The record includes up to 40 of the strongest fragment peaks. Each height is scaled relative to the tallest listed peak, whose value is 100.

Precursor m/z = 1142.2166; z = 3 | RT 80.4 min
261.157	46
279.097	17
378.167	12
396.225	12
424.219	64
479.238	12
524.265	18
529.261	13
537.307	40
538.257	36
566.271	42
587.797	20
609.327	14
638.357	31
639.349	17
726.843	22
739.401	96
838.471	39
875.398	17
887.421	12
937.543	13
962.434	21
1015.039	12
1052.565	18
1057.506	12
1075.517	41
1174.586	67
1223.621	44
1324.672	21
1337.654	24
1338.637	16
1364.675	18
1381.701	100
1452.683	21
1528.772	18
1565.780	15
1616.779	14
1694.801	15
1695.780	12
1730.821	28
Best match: GQGVHSPPDSLVYDLEDSFGTGNDVVTTLYNK [very strong]
Matched intensity: 90%
Bonds covered: 22 of 31
Precursor neutral mass: 3423.628 Da
Fragment ions: 1381.701 [y13], 739.401 [y6], 1174.586 [b12], 424.219 [y3], 261.157 [y2], 1223.621 [y11], 566.271 [b6], 1075.517 [b11], 537.307 [y4], 838.471 [y7], 538.257 [b11^2+], 638.357 [y5], 1730.821 [y16], 1337.654 [b13], 726.843 [b14^2+], 1324.672 [y12], 1452.683 [b14], 962.434 [b10], 587.797 [b12^2+], 1364.675 [y13-NH3], 1528.772 [y14], 1052.565 [y9], 279.097 [int YD], 875.398 [b9], 1694.801 [b16], 1565.780 [b15], 609.327 [int PPDSLV], 529.261 [b11-H2O^2+], 937.543 [y8], 378.167 [int VYD], 479.238 [b5], 1057.506 [b11-H2O]

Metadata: Cleaved with trypsin. The technique used to fragment the peptides was HCD.